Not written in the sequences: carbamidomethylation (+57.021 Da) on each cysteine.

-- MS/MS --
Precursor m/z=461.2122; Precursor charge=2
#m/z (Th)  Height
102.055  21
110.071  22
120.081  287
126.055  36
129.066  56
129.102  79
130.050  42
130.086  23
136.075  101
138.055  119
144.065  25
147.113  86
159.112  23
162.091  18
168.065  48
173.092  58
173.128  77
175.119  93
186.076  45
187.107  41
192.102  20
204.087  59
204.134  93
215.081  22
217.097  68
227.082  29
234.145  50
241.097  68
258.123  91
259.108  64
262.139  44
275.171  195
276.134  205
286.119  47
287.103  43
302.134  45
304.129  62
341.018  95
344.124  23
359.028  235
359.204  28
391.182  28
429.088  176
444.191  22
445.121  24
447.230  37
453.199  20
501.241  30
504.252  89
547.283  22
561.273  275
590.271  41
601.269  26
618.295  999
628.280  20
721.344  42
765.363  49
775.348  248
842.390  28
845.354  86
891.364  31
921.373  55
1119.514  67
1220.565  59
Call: (ac)-NFGGGGNTR
Est. probability: 0.70
Measured neutral mass: 920.410 Da
Annotated peaks: Imm-F 120.081; a1 129.066; y1 175.119; a2 276.134; b2-H2O 286.119; b2-NH3 287.103; b2 304.129; b3-NH3 344.124; y4 447.230; y5 504.252; y6 561.273; y7-NH3 601.269; y7 618.295; y8 765.363

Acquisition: Species of origin: Nicotiana benthamiana. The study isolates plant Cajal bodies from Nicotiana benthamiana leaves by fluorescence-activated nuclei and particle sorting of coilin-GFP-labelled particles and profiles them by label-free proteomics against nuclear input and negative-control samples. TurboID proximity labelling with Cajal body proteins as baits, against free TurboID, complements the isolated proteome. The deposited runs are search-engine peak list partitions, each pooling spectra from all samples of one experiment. Sample details: material: leaf nuclear fractions and isolated Cajal bodies; extract: fluorescence-activated sorted nuclei and particles, crosslink reversed; method: label-free, Orbitrap Exploris 480, top20 HCD; pooled peak list. Digested with trypsin. Multiply charged fragments may be listed at their singly charged m/z, since the data were charge-deconvoluted.